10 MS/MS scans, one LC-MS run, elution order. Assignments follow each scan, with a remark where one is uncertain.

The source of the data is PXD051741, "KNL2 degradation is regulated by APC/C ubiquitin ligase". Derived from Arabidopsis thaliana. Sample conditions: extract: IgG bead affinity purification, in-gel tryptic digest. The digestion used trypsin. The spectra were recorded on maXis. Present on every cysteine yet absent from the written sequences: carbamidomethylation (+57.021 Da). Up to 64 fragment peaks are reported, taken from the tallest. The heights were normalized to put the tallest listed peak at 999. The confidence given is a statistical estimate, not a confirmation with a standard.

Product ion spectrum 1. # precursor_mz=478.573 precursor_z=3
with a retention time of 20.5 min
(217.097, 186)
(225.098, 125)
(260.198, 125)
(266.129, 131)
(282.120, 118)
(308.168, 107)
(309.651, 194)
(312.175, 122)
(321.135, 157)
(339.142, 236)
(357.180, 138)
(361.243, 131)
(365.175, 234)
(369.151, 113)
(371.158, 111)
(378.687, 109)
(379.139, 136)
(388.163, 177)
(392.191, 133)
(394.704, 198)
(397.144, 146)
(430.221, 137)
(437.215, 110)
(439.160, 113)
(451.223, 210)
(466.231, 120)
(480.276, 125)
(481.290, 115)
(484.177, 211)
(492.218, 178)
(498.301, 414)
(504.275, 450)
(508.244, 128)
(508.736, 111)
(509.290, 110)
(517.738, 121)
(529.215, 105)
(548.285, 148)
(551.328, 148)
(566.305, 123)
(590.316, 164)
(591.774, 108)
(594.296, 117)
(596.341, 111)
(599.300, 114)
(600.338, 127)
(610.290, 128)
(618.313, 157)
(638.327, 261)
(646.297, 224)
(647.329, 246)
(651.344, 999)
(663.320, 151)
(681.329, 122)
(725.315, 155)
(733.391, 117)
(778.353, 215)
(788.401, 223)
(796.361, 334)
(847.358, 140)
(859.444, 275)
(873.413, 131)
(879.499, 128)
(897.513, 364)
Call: HHNSVAHFLESR
Confidence: tentative
Measured neutral mass: 1432.697 Da
Peaks accounted for:
| m/z | ion |
|---|---|
| 504.28 | y4 |
| 651.34 | y5 +F |
| 788.40 | y6 +H |
| 394.70 | y6++ |
| 859.44 | y7 +A |
| 430.22 | y7++ |
| 646.30 | b6 |
| 392.19 | b7++ +H |
| 371.16 | b3-H2O |
| 308.17 | int VAH |
| 339.14 | int HNS |

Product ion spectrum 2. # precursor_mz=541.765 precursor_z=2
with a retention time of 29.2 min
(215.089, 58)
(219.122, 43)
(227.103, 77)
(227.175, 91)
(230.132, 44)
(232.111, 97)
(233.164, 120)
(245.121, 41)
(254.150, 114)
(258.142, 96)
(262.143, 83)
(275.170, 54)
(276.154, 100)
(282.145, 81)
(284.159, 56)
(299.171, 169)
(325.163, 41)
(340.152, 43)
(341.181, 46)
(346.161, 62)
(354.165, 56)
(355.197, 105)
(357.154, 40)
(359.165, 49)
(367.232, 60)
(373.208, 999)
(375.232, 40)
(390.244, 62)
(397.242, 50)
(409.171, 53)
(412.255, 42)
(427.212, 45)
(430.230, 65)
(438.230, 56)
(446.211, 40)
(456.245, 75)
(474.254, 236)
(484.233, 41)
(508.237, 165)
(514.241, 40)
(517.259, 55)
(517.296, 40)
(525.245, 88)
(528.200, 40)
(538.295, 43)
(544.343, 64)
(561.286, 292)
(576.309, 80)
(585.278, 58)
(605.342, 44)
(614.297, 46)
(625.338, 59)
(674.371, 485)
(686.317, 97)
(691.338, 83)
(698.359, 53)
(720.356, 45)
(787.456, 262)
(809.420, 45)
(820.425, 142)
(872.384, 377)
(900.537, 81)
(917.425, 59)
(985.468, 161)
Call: PLGETASHDR
Confidence: good
Modified residues: none; Molecular formula: C44H71N15O17; Measured neutral mass: 1081.515 Da; Peptide ends: one end was not made by the enzyme; Order not fixed by the main ion series: G3-E4, H8-R10
Peaks accounted for:
| m/z | ion |
|---|---|
| 427.21 | y3 +HDR |
| 514.24 | y4 +S |
| 585.28 | y5 +A |
| 686.32 | y6 +T |
| 872.38 | y8 +GE |
| 985.47 | y9 +L |
| 484.23 | y9-H2O++ |

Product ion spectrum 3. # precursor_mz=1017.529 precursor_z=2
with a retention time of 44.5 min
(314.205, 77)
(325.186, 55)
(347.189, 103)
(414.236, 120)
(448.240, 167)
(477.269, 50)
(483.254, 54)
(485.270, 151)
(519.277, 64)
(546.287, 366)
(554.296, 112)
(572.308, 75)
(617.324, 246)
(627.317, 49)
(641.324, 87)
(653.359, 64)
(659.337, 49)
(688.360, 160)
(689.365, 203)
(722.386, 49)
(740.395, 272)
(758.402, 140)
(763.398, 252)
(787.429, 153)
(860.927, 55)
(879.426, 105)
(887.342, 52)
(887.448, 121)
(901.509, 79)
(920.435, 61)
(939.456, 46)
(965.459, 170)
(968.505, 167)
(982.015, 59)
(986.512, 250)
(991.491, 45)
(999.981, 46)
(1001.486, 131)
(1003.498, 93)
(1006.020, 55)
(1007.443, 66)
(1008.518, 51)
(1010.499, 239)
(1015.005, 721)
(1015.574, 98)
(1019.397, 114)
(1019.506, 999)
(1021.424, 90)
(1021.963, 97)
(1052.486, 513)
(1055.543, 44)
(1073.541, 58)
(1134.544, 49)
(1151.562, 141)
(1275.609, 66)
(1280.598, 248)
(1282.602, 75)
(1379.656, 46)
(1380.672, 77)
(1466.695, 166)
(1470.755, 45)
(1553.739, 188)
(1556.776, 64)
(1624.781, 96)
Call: TVLYNTNDNVLVAAPTGSGK
Confidence: good
Modified residues: none; Molecular formula: C88H144N24O31; Measured neutral mass: 2033.043 Da; Peptide ends: one end was not made by the enzyme; Order not fixed by the main ion series: T1-L3, N5-V10, P15-K20
Peaks accounted for:
| m/z | ion |
|---|---|
| 546.29 | y6 |
| 617.32 | y7 +A |
| 688.36 | y8 +A |
| 787.43 | y9 +V |
| 860.93 | y17++ |
| 314.21 | b3 +TVL |
| 477.27 | b4 +Y |
| 1134.54 | b10 |
| 1470.76 | b14-H2O |
| 1008.52 | prec-H2O++ |

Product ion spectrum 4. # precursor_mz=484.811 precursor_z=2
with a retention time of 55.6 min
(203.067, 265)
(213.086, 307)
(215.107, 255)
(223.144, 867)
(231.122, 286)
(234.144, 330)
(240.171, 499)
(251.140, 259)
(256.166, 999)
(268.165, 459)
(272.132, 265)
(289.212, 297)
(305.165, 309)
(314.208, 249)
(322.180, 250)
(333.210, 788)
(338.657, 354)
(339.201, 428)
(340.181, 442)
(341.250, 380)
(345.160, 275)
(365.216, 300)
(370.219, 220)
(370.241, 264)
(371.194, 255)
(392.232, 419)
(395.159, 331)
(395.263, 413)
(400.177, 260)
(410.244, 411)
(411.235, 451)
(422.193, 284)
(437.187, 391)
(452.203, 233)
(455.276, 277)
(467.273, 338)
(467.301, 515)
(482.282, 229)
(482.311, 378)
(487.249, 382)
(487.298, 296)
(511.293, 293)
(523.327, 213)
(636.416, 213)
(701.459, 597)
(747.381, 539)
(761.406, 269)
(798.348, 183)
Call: [+26.0157]-QLAALLVSK
Confidence: good
Modified residues: an acetaldehyde adduct on the N-terminus; Measured neutral mass: 967.607 Da; Order not fixed by the main ion series: Q1-L2, S8-K9
Peaks accounted for:
| m/z | ion |
|---|---|
| 234.14 | y2 +SK |
| 333.21 | y3 +V |
| 701.46 | y7 |
| 268.17 | b2 +[+26.0157]-QL |
| 339.20 | b3 +A |
| 410.24 | b4 +A |
| 523.33 | b5 +L |
| 636.42 | b6 +L |
| 251.14 | b2-NH3 |
| 322.18 | b3-NH3 |
| 392.23 | b4-H2O |
| 240.17 | a2 |
| 256.17 | int LAA |

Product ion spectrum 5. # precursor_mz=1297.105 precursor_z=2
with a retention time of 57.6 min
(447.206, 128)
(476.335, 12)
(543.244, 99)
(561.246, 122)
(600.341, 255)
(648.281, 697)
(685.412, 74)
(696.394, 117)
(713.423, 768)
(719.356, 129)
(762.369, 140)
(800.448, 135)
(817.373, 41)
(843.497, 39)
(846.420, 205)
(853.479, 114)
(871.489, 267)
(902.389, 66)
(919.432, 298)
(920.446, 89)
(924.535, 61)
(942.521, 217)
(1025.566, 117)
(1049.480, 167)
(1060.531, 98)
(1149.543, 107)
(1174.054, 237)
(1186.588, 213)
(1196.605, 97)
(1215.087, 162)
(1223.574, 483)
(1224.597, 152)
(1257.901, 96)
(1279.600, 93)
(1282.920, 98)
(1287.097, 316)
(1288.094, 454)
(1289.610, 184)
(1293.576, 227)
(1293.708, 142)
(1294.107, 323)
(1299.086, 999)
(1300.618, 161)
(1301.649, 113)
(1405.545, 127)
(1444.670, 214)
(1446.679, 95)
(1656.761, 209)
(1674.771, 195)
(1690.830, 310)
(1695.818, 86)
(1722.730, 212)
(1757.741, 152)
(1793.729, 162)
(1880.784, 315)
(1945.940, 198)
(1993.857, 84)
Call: IQSASLISAADEEETEGTLSNEAVE
Confidence: good
Modified residues: none; Molecular formula: C106H173N27O48; Measured neutral mass: 2592.195 Da; Peptide ends: one end was not made by the enzyme; Order not fixed by the main ion series: I1-L6, D11-E12, T15-E16, G17-L19, E22-E25
Peaks accounted for:
| m/z | ion |
|---|---|
| 447.21 | y4 |
| 561.25 | y5 +N |
| 648.28 | y6 +S |
| 919.43 | y9 +GTL |
| 1149.54 | y11 +TE |
| 1722.73 | y16 |
| 1793.73 | y17 +A |
| 1880.78 | y18 +S |
| 1993.86 | y19 +I |
| 600.34 | b6 |
| 713.42 | b7 +I |
| 800.45 | b8 +S |
| 871.49 | b9 +A |
| 942.52 | b10 +A |
| 1186.59 | b12 +DE |
| 1444.67 | b14 +EE |
| 1674.77 | b16 +TE |
| 1945.94 | b19 +GTL |
| 543.24 | y5-H2O |
| 696.39 | b7-NH3 |
| 853.48 | b9-H2O |
| 1656.76 | b16-H2O |
| 1288.09 | prec-H2O++ |

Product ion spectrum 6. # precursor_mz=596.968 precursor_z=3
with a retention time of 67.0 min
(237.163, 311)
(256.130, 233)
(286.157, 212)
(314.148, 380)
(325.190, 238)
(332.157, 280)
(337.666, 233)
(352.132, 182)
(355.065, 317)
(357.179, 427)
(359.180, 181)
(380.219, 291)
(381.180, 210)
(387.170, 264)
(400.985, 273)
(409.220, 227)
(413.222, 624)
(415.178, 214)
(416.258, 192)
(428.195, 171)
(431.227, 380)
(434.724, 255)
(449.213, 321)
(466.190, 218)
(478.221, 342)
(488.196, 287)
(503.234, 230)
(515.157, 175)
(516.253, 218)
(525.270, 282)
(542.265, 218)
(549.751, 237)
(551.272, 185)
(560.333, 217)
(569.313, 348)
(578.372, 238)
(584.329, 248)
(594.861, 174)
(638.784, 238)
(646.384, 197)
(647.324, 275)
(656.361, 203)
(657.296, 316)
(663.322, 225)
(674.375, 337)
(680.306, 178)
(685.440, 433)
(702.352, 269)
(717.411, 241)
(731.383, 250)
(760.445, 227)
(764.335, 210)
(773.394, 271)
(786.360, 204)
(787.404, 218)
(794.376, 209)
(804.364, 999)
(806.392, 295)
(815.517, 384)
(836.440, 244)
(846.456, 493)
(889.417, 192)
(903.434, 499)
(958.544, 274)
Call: [+26.0157]-FGTVLENVVFDEHTR
Confidence: good
Modified residues: an acetaldehyde adduct on the N-terminus; Measured neutral mass: 1787.882 Da; Order not fixed by the main ion series: F1-T3, L5-N7, H13-R15
Peaks accounted for:
| m/z | ion |
|---|---|
| 413.22 | y3 +HTR |
| 542.27 | y4 +E |
| 657.30 | y5 +D |
| 804.36 | y6 +F |
| 903.43 | y7 +V |
| 332.16 | b3 +[+26.0157]-FGT |
| 431.23 | b4 +V |
| 787.40 | b7 +LEN |
| 786.36 | y6-H2O |
| 314.15 | b3-H2O |
| 357.18 | int LEN |

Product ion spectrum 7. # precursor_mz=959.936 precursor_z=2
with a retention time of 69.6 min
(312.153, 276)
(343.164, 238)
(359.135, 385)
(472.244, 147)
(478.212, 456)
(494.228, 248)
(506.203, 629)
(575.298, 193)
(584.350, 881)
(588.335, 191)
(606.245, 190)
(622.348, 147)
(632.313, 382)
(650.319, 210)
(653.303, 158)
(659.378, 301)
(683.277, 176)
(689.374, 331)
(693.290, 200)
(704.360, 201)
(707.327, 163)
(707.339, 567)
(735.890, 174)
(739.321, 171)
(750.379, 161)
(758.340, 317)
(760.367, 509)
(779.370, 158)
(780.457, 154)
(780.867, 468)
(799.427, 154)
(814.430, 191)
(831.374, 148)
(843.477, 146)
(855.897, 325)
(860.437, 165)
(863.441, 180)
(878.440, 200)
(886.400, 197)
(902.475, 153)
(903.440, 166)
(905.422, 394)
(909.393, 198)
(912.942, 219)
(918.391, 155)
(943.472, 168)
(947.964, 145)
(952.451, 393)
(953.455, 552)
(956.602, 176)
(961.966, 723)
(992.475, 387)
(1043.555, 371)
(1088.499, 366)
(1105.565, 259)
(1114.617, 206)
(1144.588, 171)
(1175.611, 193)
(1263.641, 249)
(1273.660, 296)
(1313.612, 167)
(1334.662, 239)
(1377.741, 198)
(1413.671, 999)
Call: N[+0.9840]GWFPVEEEMDPAQIR
Confidence: tentative
Measured neutral mass: 1917.857 Da
Peaks accounted for:
| m/z | ion |
|---|---|
| 584.35 | y5 |
| 1088.50 | y9 |
| 1413.67 | y12 +PVE |
| 707.34 | y12++ |
| 780.87 | y13++ +F |
| 359.14 | b3 +N[+0.9840]GW |
| 506.20 | b4 +F |
| 831.37 | b7 +PVE |
| 478.21 | a4 |

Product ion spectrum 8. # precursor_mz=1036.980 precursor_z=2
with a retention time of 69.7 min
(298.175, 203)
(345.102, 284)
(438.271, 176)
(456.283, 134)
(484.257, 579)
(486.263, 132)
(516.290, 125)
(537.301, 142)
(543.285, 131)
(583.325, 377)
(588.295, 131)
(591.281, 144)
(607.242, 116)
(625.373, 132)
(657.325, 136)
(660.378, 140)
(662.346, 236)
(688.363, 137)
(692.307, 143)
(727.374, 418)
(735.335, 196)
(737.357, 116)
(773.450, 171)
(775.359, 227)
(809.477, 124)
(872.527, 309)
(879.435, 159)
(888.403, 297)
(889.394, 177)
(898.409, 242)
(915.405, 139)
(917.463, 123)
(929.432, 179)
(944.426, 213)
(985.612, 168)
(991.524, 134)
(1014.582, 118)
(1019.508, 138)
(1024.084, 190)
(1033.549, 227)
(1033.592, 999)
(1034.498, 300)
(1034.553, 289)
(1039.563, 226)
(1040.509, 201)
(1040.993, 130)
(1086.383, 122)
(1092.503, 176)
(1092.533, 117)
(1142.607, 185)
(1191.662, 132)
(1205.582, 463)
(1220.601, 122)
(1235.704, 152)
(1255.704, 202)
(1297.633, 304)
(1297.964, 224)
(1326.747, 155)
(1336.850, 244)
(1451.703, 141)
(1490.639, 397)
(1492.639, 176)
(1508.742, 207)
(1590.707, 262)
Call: [+26.0157]-TGIWVGDCFIYNNSSWK
Confidence: tentative
Measured neutral mass: 2071.945 Da
Peaks accounted for:
| m/z | ion |
|---|---|
| 898.41 | y7 |
| 1490.64 | y12 |
| 888.40 | y14++ +WV |
| 298.18 | b3 +[+26.0157]-TGI |
| 484.26 | b4 +W |
| 583.33 | b5 +V |
| 915.41 | b8 +GDC |
| 737.36 | b7-H2O |

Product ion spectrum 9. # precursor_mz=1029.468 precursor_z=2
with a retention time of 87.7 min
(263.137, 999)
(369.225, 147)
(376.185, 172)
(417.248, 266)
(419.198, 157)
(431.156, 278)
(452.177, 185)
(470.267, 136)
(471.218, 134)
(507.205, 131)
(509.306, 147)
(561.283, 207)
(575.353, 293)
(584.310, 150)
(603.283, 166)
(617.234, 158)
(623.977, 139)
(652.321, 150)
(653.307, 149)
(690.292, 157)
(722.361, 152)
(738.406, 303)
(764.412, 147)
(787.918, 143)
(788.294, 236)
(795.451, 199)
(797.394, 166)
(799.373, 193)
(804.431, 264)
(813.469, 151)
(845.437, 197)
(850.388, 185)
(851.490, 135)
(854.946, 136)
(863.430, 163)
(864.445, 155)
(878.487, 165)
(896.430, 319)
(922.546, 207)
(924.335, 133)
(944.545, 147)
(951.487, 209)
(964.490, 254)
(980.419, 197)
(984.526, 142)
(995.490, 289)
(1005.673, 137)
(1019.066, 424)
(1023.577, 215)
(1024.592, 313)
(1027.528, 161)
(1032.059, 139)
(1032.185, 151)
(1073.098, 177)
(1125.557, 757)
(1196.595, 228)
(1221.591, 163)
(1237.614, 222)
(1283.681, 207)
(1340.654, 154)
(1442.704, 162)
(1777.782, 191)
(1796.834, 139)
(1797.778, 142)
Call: EDWWTGSAPSGPFIYTPF
Confidence: fair
Measured neutral mass: 2056.921 Da
Peaks accounted for:
| m/z | ion |
|---|---|
| 263.14 | y2 +PF |
| 1125.56 | y10 |
| 1196.60 | y11 +A |
| 1340.65 | y13 +GS |
| 431.16 | b3 +EDW |
| 617.23 | b4 +W |
| 1777.78 | b16-H2O |

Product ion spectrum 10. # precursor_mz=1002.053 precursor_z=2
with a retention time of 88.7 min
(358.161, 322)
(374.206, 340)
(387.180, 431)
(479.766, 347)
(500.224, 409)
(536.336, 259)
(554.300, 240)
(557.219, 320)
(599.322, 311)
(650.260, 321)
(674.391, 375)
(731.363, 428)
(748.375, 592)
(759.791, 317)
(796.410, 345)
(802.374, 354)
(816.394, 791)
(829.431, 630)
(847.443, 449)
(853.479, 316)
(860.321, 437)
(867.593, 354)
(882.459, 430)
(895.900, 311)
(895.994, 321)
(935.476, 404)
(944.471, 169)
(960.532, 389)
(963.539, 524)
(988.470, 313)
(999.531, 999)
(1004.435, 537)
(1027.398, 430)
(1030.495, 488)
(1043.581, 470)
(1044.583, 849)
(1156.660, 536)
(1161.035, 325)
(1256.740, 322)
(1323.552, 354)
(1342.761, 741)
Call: [+26.0157]-LM[+15.9949]VFQSVLPSVGIGALSSR
Confidence: speculative
Measured neutral mass: 2002.091 Da
Peaks accounted for:
| m/z | ion |
|---|---|
| 1043.58 | y11 |
| 1156.66 | y12 +L |
| 1342.76 | y14 +SV |
| 748.38 | b6 |
| 847.44 | b7 +V |
| 960.53 | b8 +L |
| 829.43 | b7-H2O |